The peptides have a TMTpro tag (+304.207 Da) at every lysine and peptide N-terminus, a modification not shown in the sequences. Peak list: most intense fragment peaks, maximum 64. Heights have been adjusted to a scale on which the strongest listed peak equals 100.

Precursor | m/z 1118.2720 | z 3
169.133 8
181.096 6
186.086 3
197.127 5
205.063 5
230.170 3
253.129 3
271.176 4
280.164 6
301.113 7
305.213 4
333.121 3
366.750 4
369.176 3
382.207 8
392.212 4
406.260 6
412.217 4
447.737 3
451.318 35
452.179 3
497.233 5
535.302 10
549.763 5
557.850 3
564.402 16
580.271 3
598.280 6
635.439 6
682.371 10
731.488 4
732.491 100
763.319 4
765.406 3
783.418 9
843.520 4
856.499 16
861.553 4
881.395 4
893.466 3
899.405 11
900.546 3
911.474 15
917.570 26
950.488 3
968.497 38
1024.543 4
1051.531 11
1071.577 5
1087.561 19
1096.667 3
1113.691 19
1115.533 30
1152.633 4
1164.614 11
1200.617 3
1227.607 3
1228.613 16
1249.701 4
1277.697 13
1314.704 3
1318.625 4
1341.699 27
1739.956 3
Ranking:
- TEFTQGM[+15.9949]ILPTVNGESVDPVGQPALK 0.99
Modified residues: oxidation on M7 | Chemical formula: C136[13C]14H244N32[15N]4O47S | Calculated monoisotopic mass: 3351.7881 Da | Precursor mass error: +1.8 ppm | Intensity explained: 78% | Cleavages seen: 15 of 25 | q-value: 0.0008 | Protein match: Activator of 90 kDa heat shock protein ATPase homolog 1 (Ahsa1, Q8BK64) | Protein positions: 157-182 | Neutral mass: 3351.794 Da | Stretches of unproven order: P10-D18, P19-V20, G21-Q22
What each peak is:
- int(PV-CO), 169.13
- int(QG), 186.09
- int(PV), 197.13
- int(GM[+15.9949]), 205.06
- int(NGE), 301.11
- whole tag, 305.21
- int(QGM[+15.9949]), 333.12
- y4^2, 366.75
- int(DPVG), 369.18
- int(PVGQ), 382.21
- b1, 406.26
- int(PTVN), 412.22
- y1, 451.32
- b2, 535.30
- y2, 564.40
- int(PTVNGE), 598.28
- y3, 635.44
- b3, 682.37
- y4, 732.49
- b4-H2O, 765.41
- b4, 783.42
- y5-NH3, 843.52
- b5-H2O, 893.47
- y6-NH3, 900.55
- b5, 911.47
- y6, 917.57
- b6-H2O, 950.49
- b6, 968.50
- b7-CH4SO, 1051.53
- y8-NH3, 1096.67
- y8, 1113.69
- b7, 1115.53
- b8-CH4SO, 1164.61
- a8, 1200.62
- b8, 1228.61
- b9-CH4SO, 1277.70
- b9, 1341.70

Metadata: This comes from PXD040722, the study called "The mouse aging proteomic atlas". Species: Mus musculus. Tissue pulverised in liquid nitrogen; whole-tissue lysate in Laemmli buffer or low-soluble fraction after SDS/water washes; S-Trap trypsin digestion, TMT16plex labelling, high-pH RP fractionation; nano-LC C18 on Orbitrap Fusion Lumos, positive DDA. The sample: strain: C57BL/6J; genotype: wild type; mixed in run: ages 6, 15, 24 and 30 months. Cleaved with trypsin. The experiment used Orbitrap Fusion Lumos as its mass spectrometer.